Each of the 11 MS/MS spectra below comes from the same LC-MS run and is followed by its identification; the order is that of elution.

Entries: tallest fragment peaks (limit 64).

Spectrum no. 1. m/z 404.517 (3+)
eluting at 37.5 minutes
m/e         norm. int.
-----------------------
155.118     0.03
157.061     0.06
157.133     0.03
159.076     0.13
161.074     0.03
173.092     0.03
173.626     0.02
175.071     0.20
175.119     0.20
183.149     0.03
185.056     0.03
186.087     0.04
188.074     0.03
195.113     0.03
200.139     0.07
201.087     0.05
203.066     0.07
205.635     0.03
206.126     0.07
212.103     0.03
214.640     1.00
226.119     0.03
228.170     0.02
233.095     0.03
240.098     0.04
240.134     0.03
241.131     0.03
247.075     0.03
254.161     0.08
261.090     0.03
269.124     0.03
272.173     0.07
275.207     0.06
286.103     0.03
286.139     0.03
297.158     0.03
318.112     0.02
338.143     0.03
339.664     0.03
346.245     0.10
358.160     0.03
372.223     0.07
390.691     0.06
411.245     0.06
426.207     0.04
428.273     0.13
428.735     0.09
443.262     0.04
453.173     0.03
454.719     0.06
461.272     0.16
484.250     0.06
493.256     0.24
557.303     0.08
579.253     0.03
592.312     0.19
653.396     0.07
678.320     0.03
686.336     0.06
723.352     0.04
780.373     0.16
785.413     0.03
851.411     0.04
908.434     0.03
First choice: DSTGAGMMDAKK
P(correct): 0.99
Lower-ranked matches: none
Formula: C47H82N14O19S2
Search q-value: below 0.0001
From protein: Elongation factor Ts (tsf, Q5LRZ5)
Species: Ruegeria pomeroyi
Stretches of unproven order: D1-S2
Fragment ions: 275.207 (y2), 346.245 (y3), 173.626 (y3++), 461.272 (y4), 592.312 (y5), 723.352 (y6), 780.373 (y7), 390.691 (y7++), 851.411 (y8), 426.207 (y8++), 908.434 (y9), 454.719 (y9++), 203.066 (b2), 443.262 (y4-H2O), 185.056 (b2-H2O), 286.103 (b3-H2O), 175.071 (a2), 186.087 (GAG internal), 318.112 (MDA internal)

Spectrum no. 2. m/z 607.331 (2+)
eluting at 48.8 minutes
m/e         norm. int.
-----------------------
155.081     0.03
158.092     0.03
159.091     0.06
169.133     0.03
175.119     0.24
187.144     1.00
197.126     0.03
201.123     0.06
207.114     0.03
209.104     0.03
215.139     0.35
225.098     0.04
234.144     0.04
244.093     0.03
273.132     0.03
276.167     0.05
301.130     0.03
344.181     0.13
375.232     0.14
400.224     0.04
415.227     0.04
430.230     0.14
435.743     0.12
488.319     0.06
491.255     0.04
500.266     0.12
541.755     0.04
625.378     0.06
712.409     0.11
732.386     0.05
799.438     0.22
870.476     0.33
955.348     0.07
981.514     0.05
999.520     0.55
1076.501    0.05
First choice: TLEASSHIVTR
P(correct): 0.99
Lower-ranked matches: none
Formula: C51H88N16O18
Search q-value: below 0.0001
From protein: OsmC-like family protein (SPO2301, Q5LR31)
Species: Ruegeria pomeroyi
Stretches of unproven order: T1-L2
Fragment ions: 175.119 (y1), 276.167 (y2), 375.232 (y3), 488.319 (y4), 625.378 (y5), 712.409 (y6), 799.438 (y7), 400.224 (y7++), 870.476 (y8), 435.743 (y8++), 999.520 (y9), 500.266 (y9++), 215.139 (b2), 344.181 (b3), 158.092 (y1-NH3), 981.514 (y9-H2O), 491.255 (y9-H2O++), 197.126 (b2-H2O), 187.144 (a2), 201.123 (VT internal), 225.098 (SH internal)

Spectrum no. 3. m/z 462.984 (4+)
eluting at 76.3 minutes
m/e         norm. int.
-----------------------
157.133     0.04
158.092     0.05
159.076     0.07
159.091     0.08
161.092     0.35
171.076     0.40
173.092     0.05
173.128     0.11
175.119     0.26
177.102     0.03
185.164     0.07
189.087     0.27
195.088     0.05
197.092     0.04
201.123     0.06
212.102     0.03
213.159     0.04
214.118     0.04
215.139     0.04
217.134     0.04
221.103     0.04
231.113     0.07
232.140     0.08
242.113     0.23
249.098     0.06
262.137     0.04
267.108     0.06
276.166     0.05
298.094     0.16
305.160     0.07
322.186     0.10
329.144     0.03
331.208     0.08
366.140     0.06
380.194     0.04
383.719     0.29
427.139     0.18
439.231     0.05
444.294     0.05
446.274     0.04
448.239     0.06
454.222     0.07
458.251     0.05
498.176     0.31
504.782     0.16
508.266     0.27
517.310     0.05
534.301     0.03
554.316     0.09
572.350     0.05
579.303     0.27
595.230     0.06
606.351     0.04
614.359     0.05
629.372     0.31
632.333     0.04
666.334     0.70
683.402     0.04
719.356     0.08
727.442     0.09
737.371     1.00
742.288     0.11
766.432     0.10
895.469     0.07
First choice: C[Carbamidomethyl]HEAPFVLEHGQIVGR
P(correct): 0.99
Lower-ranked matches: none
Formula: C81H125N25O23S
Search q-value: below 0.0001
From protein: 2''-deoxycytidine 5''-triphosphate deaminase-like protein (SPO2498, Q5LQJ2)
Species: Ruegeria pomeroyi
Stretches of unproven order: C1-H2
Fragment ions: 175.119 (y1), 232.140 (y2), 331.208 (y3), 444.294 (y4), 572.350 (y5), 629.372 (y6), 766.432 (y7), 383.719 (y7++), 895.469 (y8), 448.239 (y8++), 504.782 (y9++), 554.316 (y10++), 298.094 (b2), 427.139 (b3), 498.176 (b4), 595.230 (b5), 158.092 (y1-NH3), 439.231 (y8-H2O++), 380.194 (LEH internal)

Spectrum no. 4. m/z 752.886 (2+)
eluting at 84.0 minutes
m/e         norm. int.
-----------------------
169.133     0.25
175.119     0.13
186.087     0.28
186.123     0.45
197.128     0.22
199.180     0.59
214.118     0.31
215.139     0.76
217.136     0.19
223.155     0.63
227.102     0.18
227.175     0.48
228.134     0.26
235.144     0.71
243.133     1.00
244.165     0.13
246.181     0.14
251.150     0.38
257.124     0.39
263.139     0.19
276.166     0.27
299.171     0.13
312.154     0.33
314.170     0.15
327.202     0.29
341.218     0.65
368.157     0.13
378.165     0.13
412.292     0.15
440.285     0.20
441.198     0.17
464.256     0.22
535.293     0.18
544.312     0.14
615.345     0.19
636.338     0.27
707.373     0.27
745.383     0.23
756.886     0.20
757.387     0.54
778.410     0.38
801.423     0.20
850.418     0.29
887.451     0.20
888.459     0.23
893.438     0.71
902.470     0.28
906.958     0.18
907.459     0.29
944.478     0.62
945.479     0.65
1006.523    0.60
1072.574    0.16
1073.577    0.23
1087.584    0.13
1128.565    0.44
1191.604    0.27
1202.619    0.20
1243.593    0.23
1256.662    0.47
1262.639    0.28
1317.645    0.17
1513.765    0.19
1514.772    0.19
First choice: LEAGQLDAATASMVK
P(correct): 0.99
Lower-ranked matches: none
Formula: C63H109N17O23S
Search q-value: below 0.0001
From protein: Acyl-CoA dehydrogenase (acdA-2, Q5LVW3)
Species: Ruegeria pomeroyi
Stretches of unproven order: L1-E2, G4-Q5, S12-M13, V14-K15
Fragment ions: 246.181 (y2), 464.256 (y4), 535.293 (y5), 636.338 (y6), 707.373 (y7), 778.410 (y8), 893.438 (y9), 1006.523 (y10), 1191.604 (y12), 1262.639 (y13), 243.133 (b2), 314.170 (b3), 215.139 (a2), 257.124 (AGQ internal), 299.171 (GQL internal)

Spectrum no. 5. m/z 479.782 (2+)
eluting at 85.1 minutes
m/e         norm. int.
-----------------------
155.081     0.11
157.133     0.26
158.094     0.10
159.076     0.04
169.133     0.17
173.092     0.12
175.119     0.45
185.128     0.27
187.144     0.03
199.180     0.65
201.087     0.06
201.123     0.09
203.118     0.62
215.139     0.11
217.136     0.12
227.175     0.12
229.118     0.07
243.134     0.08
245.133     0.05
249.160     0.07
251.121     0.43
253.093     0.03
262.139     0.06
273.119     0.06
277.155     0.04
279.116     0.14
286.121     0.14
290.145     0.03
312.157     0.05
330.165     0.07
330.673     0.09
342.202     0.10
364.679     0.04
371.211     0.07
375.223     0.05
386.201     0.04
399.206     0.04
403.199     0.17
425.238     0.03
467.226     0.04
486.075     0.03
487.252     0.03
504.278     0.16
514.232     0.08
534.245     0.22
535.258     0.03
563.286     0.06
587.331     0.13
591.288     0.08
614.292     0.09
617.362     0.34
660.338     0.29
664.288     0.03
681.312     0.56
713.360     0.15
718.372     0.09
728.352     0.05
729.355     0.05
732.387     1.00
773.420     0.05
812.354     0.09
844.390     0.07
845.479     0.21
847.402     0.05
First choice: IIDLTLDR
P(correct): 0.99
Lower-ranked matches: none
Formula: C42H75N11O14
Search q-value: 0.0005
From protein: Dihydrofolate synthase/folylpolyglutamate synthase (folC, Q5LLV3)
Species: Ruegeria pomeroyi
Stretches of unproven order: T5-L6
Fragment ions: 175.119 (y1), 290.145 (y2), 504.278 (y4), 617.362 (y5), 732.387 (y6), 845.479 (y7), 227.175 (b2), 342.202 (b3), 158.094 (y1-NH3), 273.119 (y2-NH3), 386.201 (y3-NH3), 487.252 (y4-NH3), 199.180 (a2), 312.157 (DLT-H2O internal), 330.165 (DLT internal)

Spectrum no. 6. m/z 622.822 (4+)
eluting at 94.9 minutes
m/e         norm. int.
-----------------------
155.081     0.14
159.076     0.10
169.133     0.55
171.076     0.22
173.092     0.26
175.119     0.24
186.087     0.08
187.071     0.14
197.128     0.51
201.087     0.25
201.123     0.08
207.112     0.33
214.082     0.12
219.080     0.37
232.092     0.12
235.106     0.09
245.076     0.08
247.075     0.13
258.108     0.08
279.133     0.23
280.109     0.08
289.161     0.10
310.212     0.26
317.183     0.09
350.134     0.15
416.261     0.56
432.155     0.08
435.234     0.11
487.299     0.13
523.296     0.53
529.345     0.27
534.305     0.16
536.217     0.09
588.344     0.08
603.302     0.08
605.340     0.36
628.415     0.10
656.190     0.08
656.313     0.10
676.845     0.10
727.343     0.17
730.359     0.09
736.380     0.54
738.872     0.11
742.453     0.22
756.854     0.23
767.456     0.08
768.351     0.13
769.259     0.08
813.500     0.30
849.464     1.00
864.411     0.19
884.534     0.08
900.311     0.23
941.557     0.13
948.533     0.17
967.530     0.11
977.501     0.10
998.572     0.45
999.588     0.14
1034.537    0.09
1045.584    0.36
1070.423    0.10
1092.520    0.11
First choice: EAVGDKADLLFGTHGQFNTAGAIR
P(correct): 0.90
Lower-ranked matches: none
Formula: C109H170N32O35
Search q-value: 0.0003
From protein: Mandelate racemase/muconate lactonizing enzyme family protein (SPOA0428, Q5LKF3)
Species: Ruegeria pomeroyi
Stretches of unproven order: E1-A2, V3-L10, F11-H14, G15-Q16, F17-N18, G21-I23
Fragment ions: 175.119 (y1), 416.261 (y4), 487.299 (y5), 588.344 (y6), 849.464 (y8), 1034.537 (y10), 738.872 (y14++), 201.087 (b2), 730.359 (y14-NH3++), 768.351 (b8-H2O), 1092.520 (b22-NH3++), 173.092 (a2)
Apparently also in the isolation window: DMGGAANVLGLAR/2 at m/z 622.82, with 247.075 (b2), 432.155 (b5), 529.345 (y5), 628.415 (y6), 742.453 (y7), 884.534 (y9), 941.557 (y10), 998.572 (y11)

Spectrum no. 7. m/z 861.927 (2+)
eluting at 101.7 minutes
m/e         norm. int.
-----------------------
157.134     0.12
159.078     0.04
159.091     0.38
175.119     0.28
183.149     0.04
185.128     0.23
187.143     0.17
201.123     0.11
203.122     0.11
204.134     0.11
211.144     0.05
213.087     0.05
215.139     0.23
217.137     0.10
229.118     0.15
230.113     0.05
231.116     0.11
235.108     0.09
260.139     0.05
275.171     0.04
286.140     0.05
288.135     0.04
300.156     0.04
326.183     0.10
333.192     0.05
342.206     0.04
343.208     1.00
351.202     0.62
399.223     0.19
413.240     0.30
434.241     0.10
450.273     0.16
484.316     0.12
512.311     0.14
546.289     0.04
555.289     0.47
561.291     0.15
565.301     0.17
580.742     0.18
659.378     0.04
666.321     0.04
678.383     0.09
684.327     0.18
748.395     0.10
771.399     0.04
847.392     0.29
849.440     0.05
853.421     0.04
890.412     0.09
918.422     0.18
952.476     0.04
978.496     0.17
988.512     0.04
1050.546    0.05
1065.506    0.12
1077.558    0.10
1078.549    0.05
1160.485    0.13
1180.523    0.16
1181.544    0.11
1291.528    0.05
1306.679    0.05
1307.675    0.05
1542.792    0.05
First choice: VMWTQVETGSAVTWK
P(correct): 0.90
Lower-ranked matches: none
Formula: C78H119N19O23S
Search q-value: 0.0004
From protein: FeS assembly protein SufB (sufB, Q5LRV0)
Species: Ruegeria pomeroyi
Stretches of unproven order: V1-M2, T4-Q5, G9-V12, W14-K15
Fragment ions: 333.192 (y2), 434.241 (y3), 748.395 (y7), 849.440 (y8), 978.496 (y9), 1077.558 (y10), 1306.679 (y12), 231.116 (b2), 203.122 (a2), 853.421 (parent-NH3++), 159.091 (W immonium), 1307.675 (y12 isotope)
Apparently also in the isolation window: LPAKDDM[Oxidation]EEDMLDFAYEPDPAR/3 at m/z 862.04, with 175.119 (y1), 211.144 (b2), 343.208 (y3), 555.289 (y5), 684.327 (y6), 847.392 (y7), 1065.506 (y9), 1160.485 (b10), 1180.523 (y10)

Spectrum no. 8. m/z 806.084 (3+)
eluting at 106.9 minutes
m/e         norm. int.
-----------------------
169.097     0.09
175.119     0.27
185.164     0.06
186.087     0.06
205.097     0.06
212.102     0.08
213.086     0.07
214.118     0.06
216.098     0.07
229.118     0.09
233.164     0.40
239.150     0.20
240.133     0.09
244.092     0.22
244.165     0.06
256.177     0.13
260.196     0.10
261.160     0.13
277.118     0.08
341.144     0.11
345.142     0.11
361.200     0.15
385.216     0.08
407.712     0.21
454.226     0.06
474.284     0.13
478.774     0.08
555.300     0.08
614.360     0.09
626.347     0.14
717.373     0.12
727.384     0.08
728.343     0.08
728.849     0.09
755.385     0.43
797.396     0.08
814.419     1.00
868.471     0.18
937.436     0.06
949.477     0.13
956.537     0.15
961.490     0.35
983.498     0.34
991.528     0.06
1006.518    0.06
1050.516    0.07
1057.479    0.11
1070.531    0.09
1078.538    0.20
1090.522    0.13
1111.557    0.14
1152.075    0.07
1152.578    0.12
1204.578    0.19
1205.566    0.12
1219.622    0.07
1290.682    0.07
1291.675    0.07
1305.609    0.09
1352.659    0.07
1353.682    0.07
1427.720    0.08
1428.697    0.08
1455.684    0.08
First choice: IFGSIDEVQHALDAGEVHLHTK
P(correct): 0.90
Lower-ranked matches: none
Formula: C107H166N30O34
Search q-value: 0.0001
From protein: DNA-directed RNA polymerase subunit beta' (rpoC, Q5LMQ6)
Species: Ruegeria pomeroyi
Stretches of unproven order: G3-S4, I5-Q9, L12-D13, A14-L19, H20-K22
Fragment ions: 385.216 (y3), 991.528 (y9), 1219.622 (y11), 1290.682 (y12), 1427.720 (y13), 1006.518 (y18++), 1078.538 (y20++), 1152.075 (y21++), 261.160 (b2), 233.164 (a2), 1152.578 (y21++ isotope), 1291.675 (y12 isotope)
Apparently also in the isolation window: VRPMAAEIDQTNEFPNELWR/3 at m/z 806.06, with 175.119 (y1), 256.177 (b2), 361.200 (y2), 474.284 (y3), 626.347 (b6), 755.385 (b7), 814.419 (y6), 868.471 (b8), 961.490 (y7), 983.498 (b9), 1090.522 (y8), 1111.557 (b10), 1204.578 (y9), 1455.684 (b13)

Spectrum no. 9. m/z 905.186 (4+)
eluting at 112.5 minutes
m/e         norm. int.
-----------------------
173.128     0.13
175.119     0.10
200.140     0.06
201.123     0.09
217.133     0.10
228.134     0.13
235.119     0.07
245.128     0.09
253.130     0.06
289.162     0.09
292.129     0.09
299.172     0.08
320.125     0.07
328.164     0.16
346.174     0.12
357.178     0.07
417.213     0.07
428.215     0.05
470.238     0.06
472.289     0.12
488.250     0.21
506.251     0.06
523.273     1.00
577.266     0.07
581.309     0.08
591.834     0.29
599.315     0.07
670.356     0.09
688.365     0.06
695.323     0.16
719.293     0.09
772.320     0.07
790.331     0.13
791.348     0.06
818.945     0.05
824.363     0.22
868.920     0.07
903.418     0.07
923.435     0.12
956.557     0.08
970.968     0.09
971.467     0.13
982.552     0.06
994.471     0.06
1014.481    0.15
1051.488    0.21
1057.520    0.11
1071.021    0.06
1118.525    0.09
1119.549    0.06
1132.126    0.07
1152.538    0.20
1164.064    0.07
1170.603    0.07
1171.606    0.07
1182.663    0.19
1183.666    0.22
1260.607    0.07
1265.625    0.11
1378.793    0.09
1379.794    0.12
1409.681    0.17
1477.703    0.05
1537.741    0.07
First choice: SLPFTAAPGTEGYGGAISGFAQQGSLTGAVEGDPHNR
P(correct): 0.99
Lower-ranked matches: none
Formula: C157H237N45O54
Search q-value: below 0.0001
From protein: Tyrosinase domain protein (SPO1405, Q5LTK9)
Species: Ruegeria pomeroyi
Stretches of unproven order: S1-L2, P3-A7, P8-A16, G19-F20, A21-Q22, G24-S25, G32-D33, P34-H35
Fragment ions: 175.119 (y1), 289.162 (y2), 523.273 (y4), 695.323 (y6), 824.363 (y7), 923.435 (y8), 994.471 (y9), 1051.488 (y10), 1152.538 (y11), 1265.625 (y12), 1409.681 (y14), 1537.741 (y15), 868.920 (y17++), 970.968 (y19++), 1014.481 (y20++), 1071.021 (y21++), 201.123 (b2), 688.365 (b7), 1477.703 (b16), 506.251 (y4-NH3), 599.315 (b6-H2O), 670.356 (b7-H2O), 173.128 (a2), 217.133 (PF-CO internal), 228.134 (GAV internal), 235.119 (PH internal), 245.128 (PF internal), 292.129 (SGF internal), 299.172 (GGAI internal), 328.164 (AQQ internal), 346.174 (PFT internal), 357.178 (GAVE internal), 417.213 (PFTA internal), 488.250 (PFTAA internal), 971.467 (y19++ isotope)

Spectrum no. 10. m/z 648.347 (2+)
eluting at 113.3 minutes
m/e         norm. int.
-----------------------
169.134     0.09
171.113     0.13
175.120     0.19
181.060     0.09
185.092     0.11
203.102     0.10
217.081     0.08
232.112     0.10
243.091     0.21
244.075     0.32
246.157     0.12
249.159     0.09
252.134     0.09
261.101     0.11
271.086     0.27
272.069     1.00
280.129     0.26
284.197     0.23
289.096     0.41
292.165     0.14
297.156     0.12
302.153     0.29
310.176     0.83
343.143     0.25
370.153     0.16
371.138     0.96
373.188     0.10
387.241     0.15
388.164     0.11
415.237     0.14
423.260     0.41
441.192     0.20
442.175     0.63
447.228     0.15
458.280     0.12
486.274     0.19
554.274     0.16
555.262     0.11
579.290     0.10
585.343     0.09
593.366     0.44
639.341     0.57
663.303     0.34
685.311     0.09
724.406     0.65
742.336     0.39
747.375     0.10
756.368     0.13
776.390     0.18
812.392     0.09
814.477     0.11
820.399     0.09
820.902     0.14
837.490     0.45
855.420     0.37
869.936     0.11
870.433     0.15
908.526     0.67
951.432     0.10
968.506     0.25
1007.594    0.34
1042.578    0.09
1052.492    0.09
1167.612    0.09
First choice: QC[Carbamidomethyl]VALMGLLYK
P(correct): 0.99
Lower-ranked matches: none
Formula: C58H98N14O15S2
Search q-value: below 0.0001
From protein: Succinate--CoA ligase [ADP-forming] subunit beta (sucC, Q5LXC4)
Species: Ruegeria pomeroyi
Stretches of unproven order: Q1-C2, G7-L8, Y10-K11
Fragment ions: 310.176 (y2), 423.260 (y3), 593.366 (y5), 724.406 (y6), 837.490 (y7), 908.526 (y8), 1007.594 (y9), 289.096 (b2), 388.164 (b3), 292.165 (y2-H2O), 271.086 (b2-H2O), 272.069 (b2-NH3), 370.153 (b3-H2O), 371.138 (b3-NH3), 441.192 (b4-H2O), 442.175 (b4-NH3), 554.274 (b5-H2O), 555.262 (b5-NH3), 685.311 (b6-H2O), 742.336 (b7-H2O), 855.420 (b8-H2O), 968.506 (b9-H2O), 261.101 (a2), 639.341 (parent-H2O++), 171.113 (VA internal), 284.197 (VAL internal), 302.153 (LMG internal), 373.188 (ALMG internal), 415.237 (VALM internal)

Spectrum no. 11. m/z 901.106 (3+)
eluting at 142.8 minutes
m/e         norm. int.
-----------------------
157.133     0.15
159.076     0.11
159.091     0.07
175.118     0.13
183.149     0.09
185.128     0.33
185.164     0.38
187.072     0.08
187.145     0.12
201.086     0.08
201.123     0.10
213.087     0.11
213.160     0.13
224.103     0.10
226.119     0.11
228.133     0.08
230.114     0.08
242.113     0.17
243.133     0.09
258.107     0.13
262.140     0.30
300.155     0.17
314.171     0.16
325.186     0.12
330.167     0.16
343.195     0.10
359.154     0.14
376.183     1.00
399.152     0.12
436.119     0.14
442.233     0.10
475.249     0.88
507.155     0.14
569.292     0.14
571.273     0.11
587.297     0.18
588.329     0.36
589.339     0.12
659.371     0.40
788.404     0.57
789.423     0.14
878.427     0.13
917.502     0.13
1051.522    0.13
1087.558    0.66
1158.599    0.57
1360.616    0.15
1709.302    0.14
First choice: GTTIDVETSGPDADALADALEALVNDK
P(correct): 0.90
Lower-ranked matches: none
Formula: C113H185N29O47
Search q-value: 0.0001
From protein: Phosphocarrier protein HPr (SPO0715, Q5LVI6)
Species: Ruegeria pomeroyi
Stretches of unproven order: G1-T2, T3-V6, E7-L16, D18-L20, D26-K27
Fragment ions: 262.140 (y2), 376.183 (y3), 475.249 (y4), 588.329 (y5), 659.371 (y6), 788.404 (y7), 1087.558 (y10), 1158.599 (y11), 159.076 (b2), 587.297 (b6), 359.154 (y3-NH3), 242.113 (b3-H2O), 569.292 (b6-H2O), 157.133 (AL-CO internal), 185.128 (AL internal), 185.164 (LV-CO internal), 187.072 (DA internal), 201.086 (EA internal), 213.087 (PD internal), 213.160 (LV internal), 243.133 (LE internal), 258.107 (ADA internal), 300.155 (DAL internal), 314.171 (ALE internal), 330.167 (TID internal), 399.152 (PDAD internal)

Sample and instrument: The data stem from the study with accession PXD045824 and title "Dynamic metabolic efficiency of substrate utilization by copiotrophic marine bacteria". The study covers Alteromonas macleodii and Ruegeria pomeroyi DSS-3. Conditions of this sample: strain: DSS-3; material: cells; medium: acetate. Proteins were cut into peptides with trypsin. Tandem mass spectra were obtained on Orbitrap Fusion.